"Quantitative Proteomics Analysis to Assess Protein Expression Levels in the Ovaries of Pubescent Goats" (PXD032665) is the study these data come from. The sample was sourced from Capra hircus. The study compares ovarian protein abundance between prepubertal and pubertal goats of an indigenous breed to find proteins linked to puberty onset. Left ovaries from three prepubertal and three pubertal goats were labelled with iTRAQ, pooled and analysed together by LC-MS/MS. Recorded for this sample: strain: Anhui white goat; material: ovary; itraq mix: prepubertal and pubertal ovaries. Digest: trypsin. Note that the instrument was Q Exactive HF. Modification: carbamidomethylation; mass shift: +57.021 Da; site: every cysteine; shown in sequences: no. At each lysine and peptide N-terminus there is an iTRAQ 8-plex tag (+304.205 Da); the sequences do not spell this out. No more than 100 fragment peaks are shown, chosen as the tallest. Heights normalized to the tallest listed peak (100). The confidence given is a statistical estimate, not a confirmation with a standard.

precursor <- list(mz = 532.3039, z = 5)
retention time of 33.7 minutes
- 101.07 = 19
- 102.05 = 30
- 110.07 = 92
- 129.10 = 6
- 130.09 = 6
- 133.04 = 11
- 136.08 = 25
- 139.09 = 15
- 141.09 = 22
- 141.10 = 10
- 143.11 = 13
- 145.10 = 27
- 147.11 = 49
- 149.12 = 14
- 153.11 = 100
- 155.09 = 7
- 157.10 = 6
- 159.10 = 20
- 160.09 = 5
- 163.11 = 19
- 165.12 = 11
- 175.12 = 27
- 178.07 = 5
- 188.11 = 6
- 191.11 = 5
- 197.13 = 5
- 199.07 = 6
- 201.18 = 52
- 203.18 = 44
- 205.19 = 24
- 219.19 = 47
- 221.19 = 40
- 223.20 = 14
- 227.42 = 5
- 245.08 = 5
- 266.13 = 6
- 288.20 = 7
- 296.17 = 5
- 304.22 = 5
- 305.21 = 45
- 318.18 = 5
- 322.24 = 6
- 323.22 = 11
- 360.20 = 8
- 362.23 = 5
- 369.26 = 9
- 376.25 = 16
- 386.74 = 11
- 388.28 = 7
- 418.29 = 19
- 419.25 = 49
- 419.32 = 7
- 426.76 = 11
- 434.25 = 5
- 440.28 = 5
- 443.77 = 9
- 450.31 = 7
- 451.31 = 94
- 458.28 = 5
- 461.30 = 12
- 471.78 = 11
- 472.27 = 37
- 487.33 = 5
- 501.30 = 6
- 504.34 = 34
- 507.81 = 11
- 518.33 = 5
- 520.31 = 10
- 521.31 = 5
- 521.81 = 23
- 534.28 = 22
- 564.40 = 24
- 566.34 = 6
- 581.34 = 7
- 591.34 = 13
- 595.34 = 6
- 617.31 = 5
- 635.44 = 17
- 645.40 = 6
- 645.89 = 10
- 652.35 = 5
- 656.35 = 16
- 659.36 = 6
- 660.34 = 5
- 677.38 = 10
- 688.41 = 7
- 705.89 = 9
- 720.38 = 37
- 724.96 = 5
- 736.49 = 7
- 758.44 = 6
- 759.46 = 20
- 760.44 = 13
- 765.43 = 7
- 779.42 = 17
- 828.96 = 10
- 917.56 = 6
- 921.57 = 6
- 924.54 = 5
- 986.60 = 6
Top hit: NDTKEDVFVHQTAIK 0.99
PTMs: only the fixed ones
Theoretical neutral mass: 2656.4952 Da
Error: -4.6 ppm
Bonds covered: 9 of 14
Measured neutral mass: 2656.483 Da
Identified fragments: 451.31 y1; 564.40 y2; 635.44 y3; 736.49 y4; 501.30 y6++; 534.28 b2; 656.35 b6++; 705.89 b7++; 779.42 b8++; 828.96 b9++; 617.31 b3-H2O; 101.07 imm. Q; 102.05 imm. E; 110.07 imm. H